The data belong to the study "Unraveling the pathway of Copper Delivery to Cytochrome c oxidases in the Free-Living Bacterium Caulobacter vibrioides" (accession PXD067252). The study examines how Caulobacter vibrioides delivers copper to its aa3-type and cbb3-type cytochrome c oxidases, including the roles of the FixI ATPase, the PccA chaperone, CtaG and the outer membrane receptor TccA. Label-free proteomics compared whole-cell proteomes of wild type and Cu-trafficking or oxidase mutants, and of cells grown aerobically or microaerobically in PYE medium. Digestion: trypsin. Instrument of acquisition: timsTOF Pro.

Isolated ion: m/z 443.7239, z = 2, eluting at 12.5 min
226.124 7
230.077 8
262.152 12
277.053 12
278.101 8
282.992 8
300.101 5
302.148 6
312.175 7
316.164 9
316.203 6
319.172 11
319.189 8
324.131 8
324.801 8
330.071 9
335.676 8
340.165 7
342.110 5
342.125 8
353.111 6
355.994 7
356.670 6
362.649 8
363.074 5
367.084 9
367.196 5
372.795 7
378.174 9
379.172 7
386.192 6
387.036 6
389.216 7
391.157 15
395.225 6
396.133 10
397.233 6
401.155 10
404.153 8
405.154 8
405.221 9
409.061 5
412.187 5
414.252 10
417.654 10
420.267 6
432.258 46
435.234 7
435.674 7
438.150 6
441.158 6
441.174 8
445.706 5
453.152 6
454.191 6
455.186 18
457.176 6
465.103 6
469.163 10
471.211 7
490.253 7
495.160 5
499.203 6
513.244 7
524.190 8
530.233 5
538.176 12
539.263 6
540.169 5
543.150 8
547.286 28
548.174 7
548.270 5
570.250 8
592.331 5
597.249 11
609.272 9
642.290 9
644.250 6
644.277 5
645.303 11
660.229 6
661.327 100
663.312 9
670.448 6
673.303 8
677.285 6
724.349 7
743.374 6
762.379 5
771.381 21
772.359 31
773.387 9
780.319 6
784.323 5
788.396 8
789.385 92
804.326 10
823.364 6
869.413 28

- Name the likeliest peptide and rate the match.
  PQNDLSGR
Est. probability: 0.99

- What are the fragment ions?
  302.148 y3-NH3
319.172 y3
340.165 b3
386.192 y7-H2O(2+)
414.252 y4-H2O
432.258 y4
455.186 b4
547.286 y5
661.327 y6
771.381 y7-H2O
772.359 y7-NH3
789.385 y7

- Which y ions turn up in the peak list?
  y3, y4, y5, y6 and y7.